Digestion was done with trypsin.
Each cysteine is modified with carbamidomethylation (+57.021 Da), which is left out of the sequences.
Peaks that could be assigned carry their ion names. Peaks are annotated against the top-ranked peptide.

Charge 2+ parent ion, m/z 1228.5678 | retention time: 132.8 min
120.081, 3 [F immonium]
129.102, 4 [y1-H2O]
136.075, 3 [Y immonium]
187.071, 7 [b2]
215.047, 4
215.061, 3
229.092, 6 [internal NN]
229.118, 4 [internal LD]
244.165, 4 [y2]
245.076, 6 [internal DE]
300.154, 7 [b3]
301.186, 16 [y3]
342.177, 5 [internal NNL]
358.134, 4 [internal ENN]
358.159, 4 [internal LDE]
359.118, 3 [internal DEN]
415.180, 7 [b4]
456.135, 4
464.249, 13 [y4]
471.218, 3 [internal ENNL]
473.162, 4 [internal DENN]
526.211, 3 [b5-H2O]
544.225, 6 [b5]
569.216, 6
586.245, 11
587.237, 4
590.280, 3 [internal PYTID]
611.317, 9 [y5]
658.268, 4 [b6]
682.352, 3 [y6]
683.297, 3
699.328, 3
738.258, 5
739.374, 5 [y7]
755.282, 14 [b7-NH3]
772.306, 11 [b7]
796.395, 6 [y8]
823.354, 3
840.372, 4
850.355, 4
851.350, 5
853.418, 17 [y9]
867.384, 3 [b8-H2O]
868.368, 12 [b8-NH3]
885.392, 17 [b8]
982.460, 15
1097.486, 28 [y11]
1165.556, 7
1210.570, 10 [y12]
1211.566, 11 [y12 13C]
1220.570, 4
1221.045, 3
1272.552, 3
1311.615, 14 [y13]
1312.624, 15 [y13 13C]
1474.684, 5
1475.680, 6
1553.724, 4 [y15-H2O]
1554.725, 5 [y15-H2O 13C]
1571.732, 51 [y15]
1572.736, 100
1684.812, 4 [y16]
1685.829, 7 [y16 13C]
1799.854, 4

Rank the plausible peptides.
DALDENNLPYTIDEGGGAFYGPK - 99%

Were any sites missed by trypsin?
Zero.

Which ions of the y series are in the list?
y2, y3, y4, y5, y6, y7, y8, y9, y11, y12, y13, y15 and y16.

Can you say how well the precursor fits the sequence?
Error +1.3 ppm vs. calculated m/z 1228.5663.